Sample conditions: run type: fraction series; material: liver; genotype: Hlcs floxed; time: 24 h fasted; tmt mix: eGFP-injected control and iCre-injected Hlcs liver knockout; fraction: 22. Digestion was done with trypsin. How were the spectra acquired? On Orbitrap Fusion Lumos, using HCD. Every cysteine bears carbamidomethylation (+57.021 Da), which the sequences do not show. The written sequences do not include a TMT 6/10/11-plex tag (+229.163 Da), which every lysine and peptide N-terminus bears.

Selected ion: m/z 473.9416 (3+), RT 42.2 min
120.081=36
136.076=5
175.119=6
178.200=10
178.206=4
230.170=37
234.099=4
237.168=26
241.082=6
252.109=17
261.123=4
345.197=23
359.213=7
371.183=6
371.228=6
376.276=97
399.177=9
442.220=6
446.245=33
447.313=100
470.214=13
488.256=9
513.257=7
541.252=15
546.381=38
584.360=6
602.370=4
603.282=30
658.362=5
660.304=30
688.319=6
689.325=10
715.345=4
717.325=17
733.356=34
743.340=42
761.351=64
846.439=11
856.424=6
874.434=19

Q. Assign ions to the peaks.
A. 376.276 = y1 +K | 447.313 = y2 +A | 546.381 = y3 +V | 359.213 = b1 +E | 488.256 = b2 +E | 603.282 = b3 +D | 660.304 = b4 +G | 761.351 = b5 +T | 874.434 = b6 +L | 743.340 = b5-H2O | 856.424 = b6-H2O | 733.356 = a5 | 846.439 = a6 | 371.228 = int GTLV | 230.170 = cleaved tag

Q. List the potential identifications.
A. EEDGTLVAK, confident, 99%

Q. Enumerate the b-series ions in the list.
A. b1, b2, b3, b4, b5 and b6.